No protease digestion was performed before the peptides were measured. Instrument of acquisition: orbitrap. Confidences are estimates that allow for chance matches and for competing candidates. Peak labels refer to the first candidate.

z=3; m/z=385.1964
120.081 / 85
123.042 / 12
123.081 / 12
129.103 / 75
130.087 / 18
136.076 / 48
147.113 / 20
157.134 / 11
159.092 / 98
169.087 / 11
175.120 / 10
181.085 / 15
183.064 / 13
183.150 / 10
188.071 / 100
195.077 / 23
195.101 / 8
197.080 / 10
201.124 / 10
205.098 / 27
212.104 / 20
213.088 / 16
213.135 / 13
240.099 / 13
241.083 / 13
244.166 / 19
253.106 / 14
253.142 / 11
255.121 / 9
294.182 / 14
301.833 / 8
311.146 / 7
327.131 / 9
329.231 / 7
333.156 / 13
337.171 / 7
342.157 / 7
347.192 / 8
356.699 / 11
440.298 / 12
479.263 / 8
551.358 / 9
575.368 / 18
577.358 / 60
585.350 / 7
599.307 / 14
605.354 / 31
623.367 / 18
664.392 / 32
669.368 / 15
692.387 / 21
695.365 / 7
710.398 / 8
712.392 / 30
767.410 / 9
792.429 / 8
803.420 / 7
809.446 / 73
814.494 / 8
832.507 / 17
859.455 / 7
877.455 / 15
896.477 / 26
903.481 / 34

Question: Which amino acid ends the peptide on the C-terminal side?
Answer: Tryptophan, W.

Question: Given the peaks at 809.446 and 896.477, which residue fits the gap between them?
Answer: Spacing 87.031 -> serine (S), residue mass 87.032.

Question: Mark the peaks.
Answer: 205.098 (y1 +W) | 342.157 (y2 +H) | 599.307 (y4 +RT) | 712.392 (y5 +L) | 356.699 (y5++) | 809.446 (y6 +P) | 896.477 (y7 +S) | 695.365 (y5-NH3) | 240.099 (b2-H2O) | 241.083 (b2-NH3) | 327.131 (b3-H2O) | 347.192 (b6-H2O++) | 605.354 (internal PLRTH) | 159.092 (immonium W)

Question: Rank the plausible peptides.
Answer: QESPLRTHW
Match confidence: very high, 99%

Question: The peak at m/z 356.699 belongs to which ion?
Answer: m/z 356.699 is labelled y5++, which refers to the last 5 residues (LRTHW), charge 2+.

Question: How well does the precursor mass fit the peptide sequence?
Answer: Computed m/z 385.1965, giving -0.2 ppm error.

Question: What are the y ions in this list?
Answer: y1, y2, y4, y5, y6 and y7.